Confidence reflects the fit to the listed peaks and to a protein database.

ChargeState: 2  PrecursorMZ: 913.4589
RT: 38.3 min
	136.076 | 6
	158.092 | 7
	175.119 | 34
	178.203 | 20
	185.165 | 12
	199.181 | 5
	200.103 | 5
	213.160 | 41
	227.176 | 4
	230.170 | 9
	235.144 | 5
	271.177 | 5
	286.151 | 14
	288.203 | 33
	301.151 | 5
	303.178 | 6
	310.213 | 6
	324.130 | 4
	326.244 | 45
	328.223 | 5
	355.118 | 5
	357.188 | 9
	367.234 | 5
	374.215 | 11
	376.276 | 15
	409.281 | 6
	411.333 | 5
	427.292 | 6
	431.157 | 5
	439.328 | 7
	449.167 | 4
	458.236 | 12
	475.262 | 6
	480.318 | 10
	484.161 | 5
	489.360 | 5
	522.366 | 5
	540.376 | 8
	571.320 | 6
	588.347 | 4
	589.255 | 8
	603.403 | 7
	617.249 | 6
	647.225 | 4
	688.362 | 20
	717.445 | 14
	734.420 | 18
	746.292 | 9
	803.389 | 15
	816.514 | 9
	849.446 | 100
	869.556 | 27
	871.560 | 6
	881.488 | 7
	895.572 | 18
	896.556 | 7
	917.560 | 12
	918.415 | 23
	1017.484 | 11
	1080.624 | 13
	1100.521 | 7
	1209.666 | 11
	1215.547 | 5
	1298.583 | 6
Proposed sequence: VYC[Carbamidomethyl]GHEYTVNNLK[TMT6plex] (strong, 90%)
Formula: C78[13C]4H125N20[15N]O24S
Theoretical neutral mass: 1824.9032 Da
Precursor error: +0.0 ppm
Explained intensity: 17%
Bonds covered: 8 of 12
Source protein: Hydroxyacylglutathione hydrolase, mitochondrial (Hagh, Q99KB8)
Taxon: Mus musculus
Ion assignments: immonium Y at 136.08; tag ion at 230.17; a2 at 235.14; y1 at 376.28; y2 at 489.36; a5 at 589.26; y3 at 603.40; b5 at 617.25; y4 at 717.45; b6 at 746.29; y5 at 816.51; y6 at 917.56; y7 at 1080.62; y8 at 1209.67

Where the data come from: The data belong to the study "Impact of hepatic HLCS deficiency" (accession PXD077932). The sample was sourced from Mus musculus. The sample: run type: fraction series; material: liver; genotype: Hlcs floxed; time: 24 h fasted; tmt mix: eGFP-injected control and iCre-injected Hlcs liver knockout; fraction: 17. Protein cleavage by trypsin. Mass spectrometer Orbitrap Fusion Lumos, fragmentation HCD.